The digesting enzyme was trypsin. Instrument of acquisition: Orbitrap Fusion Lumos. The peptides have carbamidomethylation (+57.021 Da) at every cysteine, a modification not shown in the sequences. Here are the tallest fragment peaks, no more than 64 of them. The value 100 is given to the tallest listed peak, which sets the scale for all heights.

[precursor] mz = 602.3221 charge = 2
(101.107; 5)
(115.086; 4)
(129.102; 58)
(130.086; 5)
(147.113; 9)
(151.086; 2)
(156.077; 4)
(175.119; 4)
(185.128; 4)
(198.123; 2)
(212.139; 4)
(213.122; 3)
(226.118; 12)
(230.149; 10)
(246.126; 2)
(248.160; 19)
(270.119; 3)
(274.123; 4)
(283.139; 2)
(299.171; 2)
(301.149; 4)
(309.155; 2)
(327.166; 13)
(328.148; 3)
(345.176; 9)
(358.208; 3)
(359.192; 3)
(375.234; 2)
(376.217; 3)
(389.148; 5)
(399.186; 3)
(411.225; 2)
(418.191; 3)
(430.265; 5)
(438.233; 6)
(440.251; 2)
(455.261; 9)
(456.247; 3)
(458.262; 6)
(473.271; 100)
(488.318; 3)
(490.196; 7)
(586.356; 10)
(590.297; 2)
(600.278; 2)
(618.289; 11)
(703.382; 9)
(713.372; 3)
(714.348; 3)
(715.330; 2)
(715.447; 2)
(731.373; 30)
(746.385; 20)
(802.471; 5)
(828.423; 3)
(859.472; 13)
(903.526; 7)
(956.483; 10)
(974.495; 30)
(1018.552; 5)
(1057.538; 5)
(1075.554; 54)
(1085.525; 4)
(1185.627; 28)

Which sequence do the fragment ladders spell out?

In neutral form, the 2+ precursor at m/z 602.3221 has a mass of 1202.630 Da.

y ions in order from the C-terminus, measured from water plus a proton (19.018):
y1 147.113: +128.095 = K
y2 248.160: +101.047 = T
y3 376.217: +128.057 = Q
y4 473.271: +97.054 = P
y5 586.356: +113.085 = L/I
y6 746.385: +160.029 = C(+57.02)
y7 859.472: +113.087 = L/I
y8 974.495: +115.023 = D
y9 1075.554: +101.059 = T
Intact peptide (MH+) less the final y ion: 128.08 = K

Take a proton (1.007) as the start and read the b series from the N-terminus:
b2 230.149: +229.142 = possibly K + T (order not shown)
b3 345.176: +115.027 = D
b4 458.262: +113.086 = L/I
b5 618.289: +160.027 = C(+57.02)
b6 731.373: +113.084 = L/I
b7 828.423: +97.050 = P
b8 956.483: +128.060 = Q
b9 1057.538: +101.055 = T
From the final b ion to the whole peptide (MH+ minus water): 128.09 = K

For the matched peptide, KTDICIPQTK, the calculated mass is 1202.633 Da. These steps cannot tell L from I.

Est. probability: 0.99
Fragment assignments: 473.271 [y4], 129.102 [y1-H2O], 1075.554 [y9], 731.373 [b6], 974.495 [y8], 746.385 [y6], 248.160 [y2], 859.472 [y7], 327.166 [b3-H2O], 226.118 [internal-PQ], 618.289 [b5], 586.356 [y5], 230.149 [b2], 956.483 [b8], 345.176 [b3], 147.113 [y1], 703.382 [a6], 455.261 [y4-H2O], 490.196 [internal-TDIC], 458.262 [b4], 130.086 [y1-NH3], 101.107 [a1], 430.265 [a4], 389.148 [internal-DIC], 1057.538 [b9], 274.123 [internal-IC], 212.139 [b2-H2O], 456.247 [y4-NH3], 714.348 [b6-NH3], 828.423 [b7], 376.217 [y3], 359.192 [y3-NH3], 358.208 [y3-H2O], 328.148 [b3-NH3], 213.122 [b2-NH3], 713.372 [b6-H2O], 198.123 [internal-PQ-CO], 440.251 [b4-H2O], 590.297 [a5], 600.278 [b5-H2O], 246.126 [internal-IC-CO]